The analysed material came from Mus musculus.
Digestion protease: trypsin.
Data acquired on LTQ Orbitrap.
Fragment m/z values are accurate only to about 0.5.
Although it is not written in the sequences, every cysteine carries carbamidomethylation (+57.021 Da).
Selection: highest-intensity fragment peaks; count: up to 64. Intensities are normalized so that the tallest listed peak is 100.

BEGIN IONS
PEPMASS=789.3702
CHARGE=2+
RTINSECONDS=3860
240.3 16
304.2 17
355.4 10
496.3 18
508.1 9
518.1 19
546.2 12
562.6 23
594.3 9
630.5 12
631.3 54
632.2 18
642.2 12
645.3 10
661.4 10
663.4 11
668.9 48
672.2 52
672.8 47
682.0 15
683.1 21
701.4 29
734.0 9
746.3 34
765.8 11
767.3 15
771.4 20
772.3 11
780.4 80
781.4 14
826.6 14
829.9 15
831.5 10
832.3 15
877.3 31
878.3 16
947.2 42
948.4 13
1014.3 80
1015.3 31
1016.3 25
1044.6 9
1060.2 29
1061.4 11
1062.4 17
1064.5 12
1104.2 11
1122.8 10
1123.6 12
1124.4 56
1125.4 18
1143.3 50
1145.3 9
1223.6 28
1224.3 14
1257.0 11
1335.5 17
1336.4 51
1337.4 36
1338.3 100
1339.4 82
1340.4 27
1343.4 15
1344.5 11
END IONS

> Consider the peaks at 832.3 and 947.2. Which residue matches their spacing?
Peak-to-peak difference 114.9; matches aspartate (D), residue mass 115.0.

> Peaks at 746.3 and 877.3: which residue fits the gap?
The separation is 131.0, consistent with methionine (M) at residue mass 131.0.

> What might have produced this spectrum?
{"SFSLEHMDIYDSK[Label:13C(6)]": "99%"}

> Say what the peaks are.
240.3: y2
304.2: b3-H2O
518.1: y4
546.2: b5-H2O
631.3: y5
632.2: y5 isotope
672.2: y11^2+
683.1: b6-H2O
746.3: y6
780.4: p-H2O^2+
832.3: b7
877.3: y7
878.3: y7 isotope
947.2: b8
948.4: b8 isotope
1014.3: y8
1015.3: y8 isotope
1060.2: b9
1061.4: b9 isotope
1143.3: y9
1223.6: b10
1338.3: b11
1339.4: b11 isotope
1343.4: y11
1344.5: y11 isotope

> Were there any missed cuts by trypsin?
Missed sites: 0.

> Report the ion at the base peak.
That's b11 at m/z 1338.3, in other words the first 11 residues (SFSLEHMDIYD), charge 1+.

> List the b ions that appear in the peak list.
b7, b8, b9, b10 and b11.

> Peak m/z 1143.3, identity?
The ion observed at m/z 1143.3 is y9. It represents the last 9 residues (EHMDIYDSK), charge 1+.